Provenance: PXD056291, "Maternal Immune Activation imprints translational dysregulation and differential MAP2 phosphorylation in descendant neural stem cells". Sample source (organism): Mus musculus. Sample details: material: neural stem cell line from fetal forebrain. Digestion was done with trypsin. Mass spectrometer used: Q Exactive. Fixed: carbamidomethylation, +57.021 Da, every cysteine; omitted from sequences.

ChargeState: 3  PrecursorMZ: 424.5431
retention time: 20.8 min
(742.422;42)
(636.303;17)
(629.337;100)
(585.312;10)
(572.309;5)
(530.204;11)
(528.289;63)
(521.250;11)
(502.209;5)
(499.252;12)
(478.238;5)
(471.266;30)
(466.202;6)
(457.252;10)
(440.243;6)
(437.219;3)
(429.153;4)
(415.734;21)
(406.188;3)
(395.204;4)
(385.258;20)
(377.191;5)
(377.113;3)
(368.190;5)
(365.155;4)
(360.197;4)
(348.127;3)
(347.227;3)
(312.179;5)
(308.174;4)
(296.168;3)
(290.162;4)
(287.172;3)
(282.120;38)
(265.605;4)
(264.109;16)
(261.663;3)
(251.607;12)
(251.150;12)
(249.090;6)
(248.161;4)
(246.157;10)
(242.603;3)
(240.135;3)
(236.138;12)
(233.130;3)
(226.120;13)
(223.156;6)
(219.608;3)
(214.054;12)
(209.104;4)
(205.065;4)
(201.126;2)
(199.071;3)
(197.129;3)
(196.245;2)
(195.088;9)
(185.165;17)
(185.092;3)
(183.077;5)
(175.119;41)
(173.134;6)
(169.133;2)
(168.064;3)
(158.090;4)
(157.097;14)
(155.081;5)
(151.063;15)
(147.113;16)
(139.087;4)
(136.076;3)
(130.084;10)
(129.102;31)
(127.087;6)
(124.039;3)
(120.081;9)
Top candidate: TM[Oxidation]SGHLTGPQAR
Probability: 99%
Modifications: oxidation on M2 | Chemical formula: C51H86N18O18S | Theoretical neutral mass: 1270.6088 Da | Share of listed intensity explained: 56% | Bonds covered: 8 of 11 | From protein: Intersectin-1 (Itsn1, Q9Z0R4) | Position in protein: 235-246 | Residues the ladder does not order: T1-M2, S3-G4, P9-Q10
Interpreted peaks:
GP-28 internal: 127.087
GP internal: 155.081
y1-17: 158.090
y1: 175.119
b2-64: 185.092
GH internal: 195.088
HL-28 internal: 223.156
PQ internal: 226.120
y4^2: 236.138
y2: 246.157
b2: 249.090
HL internal: 251.150
SGH-18 internal: 264.109
b5^2: 265.605
SGH internal: 282.120
GHL internal: 308.174
SGHL internal: 395.204
M[Oxidation]SGH internal: 429.153
y8^2: 440.243
b5-64: 466.202
y4: 471.266
a5: 502.209
y5: 528.289
b5: 530.204
y6: 629.337
y7: 742.422